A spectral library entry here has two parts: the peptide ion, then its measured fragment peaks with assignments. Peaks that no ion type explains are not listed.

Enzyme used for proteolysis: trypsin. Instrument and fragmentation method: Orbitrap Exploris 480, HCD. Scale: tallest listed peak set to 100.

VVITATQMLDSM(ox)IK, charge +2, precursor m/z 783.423
<pre>
129.102, 8% y1-H2O
147.113, 15% y1
171.149, 62% a2
199.144, 100% b2
312.228, 15% b3
413.275, 9% b4
466.302, 12% b5-H2O
494.264, 10% y4
609.292, 9% y5
618.803, 10% y11-H2O 2+
675.345, 11% y12-H2O 2+
722.378, 12% y6
853.418, 26% y7
981.474, 22% y8
1018.522, 17% y9-CH4SO
1082.521, 54% y9
1089.559, 20% y10-CH4SO
1153.557, 41% y10
1190.608, 27% y11-CH4SO
1254.607, 52% y11
1367.696, 25% y12
</pre>
Probability: 90%